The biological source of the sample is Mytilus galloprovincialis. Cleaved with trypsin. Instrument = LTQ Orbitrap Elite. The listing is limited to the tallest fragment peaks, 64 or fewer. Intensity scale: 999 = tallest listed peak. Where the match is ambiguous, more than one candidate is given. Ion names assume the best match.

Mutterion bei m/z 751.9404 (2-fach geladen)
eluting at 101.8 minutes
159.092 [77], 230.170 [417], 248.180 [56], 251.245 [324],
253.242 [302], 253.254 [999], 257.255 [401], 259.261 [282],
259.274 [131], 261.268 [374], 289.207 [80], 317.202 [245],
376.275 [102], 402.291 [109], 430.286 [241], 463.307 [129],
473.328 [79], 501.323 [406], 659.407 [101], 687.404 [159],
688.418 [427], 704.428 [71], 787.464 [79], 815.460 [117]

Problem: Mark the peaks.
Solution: y1 (376.275), y2 (463.307), y4 (688.418), b1 (317.202), b2 (430.286), b3 (501.323), b4 (687.404), b5 (815.460), a1 (289.207), a2 (402.291), a3 (473.328), a4 (659.407), a5 (787.464), imm(W) (159.092), whole tag (230.170)

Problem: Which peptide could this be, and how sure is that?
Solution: (tmt)-SLAWQPQSK(tmt)
Match probability: 99%